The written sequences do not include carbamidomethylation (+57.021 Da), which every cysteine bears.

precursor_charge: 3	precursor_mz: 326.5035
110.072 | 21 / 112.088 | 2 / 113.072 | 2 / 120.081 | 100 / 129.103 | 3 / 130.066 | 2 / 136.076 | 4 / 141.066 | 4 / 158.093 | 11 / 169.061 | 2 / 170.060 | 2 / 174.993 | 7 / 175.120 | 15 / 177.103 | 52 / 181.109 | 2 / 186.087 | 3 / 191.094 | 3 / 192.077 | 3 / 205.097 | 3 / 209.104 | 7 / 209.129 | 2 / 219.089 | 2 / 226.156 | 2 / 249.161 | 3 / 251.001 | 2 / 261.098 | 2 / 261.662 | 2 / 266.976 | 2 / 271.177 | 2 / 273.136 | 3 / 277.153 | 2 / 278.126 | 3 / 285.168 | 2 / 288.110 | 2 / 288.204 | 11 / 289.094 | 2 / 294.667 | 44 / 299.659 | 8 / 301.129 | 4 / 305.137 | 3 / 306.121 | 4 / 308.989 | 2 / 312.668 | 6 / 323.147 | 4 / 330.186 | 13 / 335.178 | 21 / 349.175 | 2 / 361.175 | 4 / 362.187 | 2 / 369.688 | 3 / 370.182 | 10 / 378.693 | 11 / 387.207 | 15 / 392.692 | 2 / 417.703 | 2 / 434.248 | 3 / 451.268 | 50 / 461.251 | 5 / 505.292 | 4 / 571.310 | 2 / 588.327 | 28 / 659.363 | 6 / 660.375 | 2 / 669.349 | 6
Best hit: GFNAHYLR
How sure: near certain
Mods: none
Molecular formula: C45H64N14O11
Calculated monoisotopic mass: 976.4879 Da
Intensity explained: 74%
From protein: Galactosylceramide sulfotransferase (GAL3ST1, Q99999)
Organism: Homo sapiens
Peak identities: Imm-H 110.072, Imm-R-NH3 112.088, Imm-F 120.081, Imm-Y 136.076, y1-NH3 158.093, y1 175.120, a2 177.103, int(AH-CO) 181.109, int(NA) 186.087, b2 205.097, int(AH) 209.104, int(YL-CO) 249.161, y2-NH3 271.177, int(YL) 277.153, y2 288.204, y4++ 294.667, b3-H2O 301.129, int(NAH) 323.147, y5++ 330.186, y6-NH3++ 378.693, y6++ 387.207, y3 451.268, y4 588.327, y5 659.363

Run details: The sample derives from Homo sapiens. Fragmentation | HCD.